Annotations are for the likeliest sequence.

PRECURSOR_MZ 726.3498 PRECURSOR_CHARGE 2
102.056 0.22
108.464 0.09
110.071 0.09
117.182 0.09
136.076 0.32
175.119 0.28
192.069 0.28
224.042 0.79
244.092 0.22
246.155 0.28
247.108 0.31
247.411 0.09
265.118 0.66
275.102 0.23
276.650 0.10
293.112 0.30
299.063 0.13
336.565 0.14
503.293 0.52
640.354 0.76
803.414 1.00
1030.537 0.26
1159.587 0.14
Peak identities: y1+ +R (175.119) | y2+ +A (246.155) | y5+ +SAV (503.293) | y6+ +H (640.354) | y7+ +Y (803.414) | y9+ +NL (1030.537) | y10+ +E (1159.587) | b2+ +EY (293.112) | b2-H2O+ (275.102) | a1+ (102.056) | a2+ (265.118) | internal EN (244.092) | Imm-H (110.071) | Imm-Y (136.076)
Assignment: EYENLYHSAVAR
Conf.: 99%
PTMs: none
Precursor error: +0.7 ppm
Intensity explained: 72%
Cleavages seen: 7 of 11
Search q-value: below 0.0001
Protein: DNA topoisomerase 3 (topB, P96583)
Protein positions: 152-163
Taxon: Bacillus subtilis
Neutral mass: 1450.685 Da

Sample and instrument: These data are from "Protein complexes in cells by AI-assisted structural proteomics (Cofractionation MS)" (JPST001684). Source species: Bacillus subtilis subsp. subtilis str. 168. Sample conditions: strain: 168. The proteins were cleaved with trypsin. For these measurements the instrument was Q Exactive.